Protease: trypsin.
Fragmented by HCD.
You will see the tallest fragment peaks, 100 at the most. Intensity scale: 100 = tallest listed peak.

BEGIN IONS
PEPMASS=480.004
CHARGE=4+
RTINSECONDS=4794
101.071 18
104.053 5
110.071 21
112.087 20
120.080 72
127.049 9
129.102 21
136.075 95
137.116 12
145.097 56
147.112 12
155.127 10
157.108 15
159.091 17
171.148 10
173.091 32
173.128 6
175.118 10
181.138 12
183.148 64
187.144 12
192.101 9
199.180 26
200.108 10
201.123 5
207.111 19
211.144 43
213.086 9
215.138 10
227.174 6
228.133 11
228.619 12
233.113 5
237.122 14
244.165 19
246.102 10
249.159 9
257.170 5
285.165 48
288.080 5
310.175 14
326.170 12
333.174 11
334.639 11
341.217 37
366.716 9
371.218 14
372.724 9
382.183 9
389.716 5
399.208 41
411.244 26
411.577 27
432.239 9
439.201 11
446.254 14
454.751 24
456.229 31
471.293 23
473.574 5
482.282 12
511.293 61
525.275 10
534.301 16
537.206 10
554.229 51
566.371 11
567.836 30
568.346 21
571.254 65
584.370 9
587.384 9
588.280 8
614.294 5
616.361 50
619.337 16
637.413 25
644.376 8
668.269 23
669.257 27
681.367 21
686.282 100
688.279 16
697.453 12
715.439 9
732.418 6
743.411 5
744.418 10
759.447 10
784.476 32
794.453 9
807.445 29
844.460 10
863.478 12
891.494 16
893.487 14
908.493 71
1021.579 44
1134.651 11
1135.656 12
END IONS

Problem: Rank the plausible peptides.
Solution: RQNGDDPLLTYRFPPK
Confidence: 99%
Competing matches: none in contention

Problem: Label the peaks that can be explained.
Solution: 101.07 (Imm-Q) | 112.09 (Imm-R-17) | 120.08 (Imm-F) | 129.10 (y1-18) | 136.08 (Imm-Y) | 147.11 (y1) | 183.15 (int PL-28) | 187.14 (int LT-28) | 199.18 (int LL-28) | 200.11 (b3^2+) | 211.14 (int PL) | 213.09 (int DP) | 215.14 (int LT) | 227.17 (int LL) | 228.62 (b4^2+) | 244.17 (y2) | 257.17 (a2) | 285.17 (b2) | 288.08 (int GDD) | 326.17 (int DPL) | 334.64 (b6-18^2+) | 341.22 (y3) | 382.18 (b3-17) | 399.21 (b3) | 411.24 (y10^3+) | 411.58 (y10^3+ isotope) | 439.20 (b4-17) | 454.75 (y7^2+) | 456.23 (b4) | 511.29 (y8^2+) | 534.30 (int LTYR) | 554.23 (b5-17) | 567.84 (y9^2+) | 571.25 (b5) | 616.36 (y10^2+) | 668.27 (b6-18) | 669.26 (b6-17) | 686.28 (b6) | 807.45 (y6) | 908.49 (y7) | 1021.58 (y8) | 1134.65 (y9) | 1135.66 (y9 isotope)

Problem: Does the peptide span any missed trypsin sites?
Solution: Number missed: 2, directly after R1 and R12.

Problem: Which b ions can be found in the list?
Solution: b2, b3, b4, b5 and b6.

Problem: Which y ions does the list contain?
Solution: y1, y2, y3, y6, y7, y8, y9 and y10.

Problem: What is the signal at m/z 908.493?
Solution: m/z: 908.493 | Ion: y7 | Description: the last 7 residues (TYRFPPK), charge 1+